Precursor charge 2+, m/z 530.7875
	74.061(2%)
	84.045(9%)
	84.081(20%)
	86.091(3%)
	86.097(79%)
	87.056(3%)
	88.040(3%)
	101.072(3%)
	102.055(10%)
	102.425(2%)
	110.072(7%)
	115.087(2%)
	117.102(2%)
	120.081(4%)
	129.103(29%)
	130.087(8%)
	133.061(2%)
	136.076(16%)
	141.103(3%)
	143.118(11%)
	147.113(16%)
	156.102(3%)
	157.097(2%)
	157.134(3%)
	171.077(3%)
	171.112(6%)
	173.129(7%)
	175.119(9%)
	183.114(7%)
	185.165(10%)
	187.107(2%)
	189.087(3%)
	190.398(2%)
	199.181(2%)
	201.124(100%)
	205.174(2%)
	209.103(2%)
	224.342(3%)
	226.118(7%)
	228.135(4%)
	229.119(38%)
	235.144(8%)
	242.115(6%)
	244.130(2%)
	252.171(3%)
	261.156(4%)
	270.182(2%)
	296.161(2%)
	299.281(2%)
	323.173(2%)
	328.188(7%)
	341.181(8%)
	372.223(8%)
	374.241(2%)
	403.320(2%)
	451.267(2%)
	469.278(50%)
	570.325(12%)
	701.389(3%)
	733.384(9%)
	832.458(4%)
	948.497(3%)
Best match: DIVYTPPQK 99%
Modifications: none
Elemental formula: C49H77N11O15
Error: +0.4 ppm
Backbone bonds with an ion: 6 of 8
Protein match: Biotin carboxylase (SMACR_09567, A0A8S8ZG96)
Location: 1853-1861
Precursor neutral mass: 1059.560 Da
Stretches of unproven order: D1-I2, P7-Q8
Identified fragments: 147.113 -> y1 | 372.223 -> y3 | 469.278 -> y4 | 235.144 -> y4^2 | 570.325 -> y5 | 733.384 -> y6 | 832.458 -> y7 | 229.119 -> b2 | 328.188 -> b3 | 129.103 -> y1-H2O | 130.087 -> y1-NH3 | 451.267 -> y4-H2O | 88.040 -> a1 | 201.124 -> a2 | 226.118 -> int PQ | 296.161 -> int TPP | 323.173 -> int PPQ | 74.061 -> immonium T | 84.045 -> immonium Q-NH3 | 84.081 -> immonium K-NH3 | 86.097 -> immonium L/I | 101.072 -> immonium Q | 136.076 -> immonium Y

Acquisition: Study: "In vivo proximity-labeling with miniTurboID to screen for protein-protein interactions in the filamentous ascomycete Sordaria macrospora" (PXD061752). Organism: Sordaria macrospora. Sample details: material: mycelium, biotin affinity-enriched proteins; medium: Biomalt maize medium. Protease for the digest: trypsin. Instrument = Q Exactive HF. The peak lists were processed by MaxQuant, which moves fragments of known charge to their 1+ m/z.